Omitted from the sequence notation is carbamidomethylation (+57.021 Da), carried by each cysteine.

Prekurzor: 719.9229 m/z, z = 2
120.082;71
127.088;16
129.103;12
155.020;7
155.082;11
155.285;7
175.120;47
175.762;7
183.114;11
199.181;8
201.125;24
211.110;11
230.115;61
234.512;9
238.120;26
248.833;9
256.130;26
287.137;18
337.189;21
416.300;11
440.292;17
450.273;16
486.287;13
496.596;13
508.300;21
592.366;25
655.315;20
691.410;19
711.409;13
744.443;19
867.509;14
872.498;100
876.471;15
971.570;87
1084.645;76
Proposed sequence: GPTVLVQQEALKR
Conf.: confident, 99%
Elemental formula: C63H111N19O19 | Bonds covered: 9 of 12 | Protein: Branched-chain-amino-acid aminotransferase, mitochondrial (BCAT2, O15382) | Protein positions: 235-247 | Precursor neutral mass: 1437.831 Da | Stretches of unproven order: Q8-A10, L11-K12
Peak identities:
120.082;71 <?>
127.088;16 <a2>
129.103;12 <?>
155.020;7 <?>
155.082;11 <b2>
155.285;7 <?>
175.120;47 <y1>
175.762;7 <?>
183.114;11 <int. TV-H2O>
199.181;8 <?>
201.125;24 <int. TV>
211.110;11 <?>
230.115;61 <?>
234.512;9 <?>
238.120;26 <b3-H2O>
248.833;9 <?>
256.130;26 <b3>
287.137;18 <?>
337.189;21 <b4-H2O>
416.300;11 <y3>
440.292;17 <int. VLVQ>
450.273;16 <b5-H2O>
486.287;13 <y8++>
496.596;13 <?>
508.300;21 <?>
592.366;25 <y10++>
655.315;20 <?>
691.410;19 <y12++>
711.409;13 <precursor-NH3++>
744.443;19 <y6>
867.509;14 <?>
872.498;100 <y7>
876.471;15 <?>
971.570;87 <y8>
1084.645;76 <y9>

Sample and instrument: organism=Homo sapiens. Fragmentation type: HCD.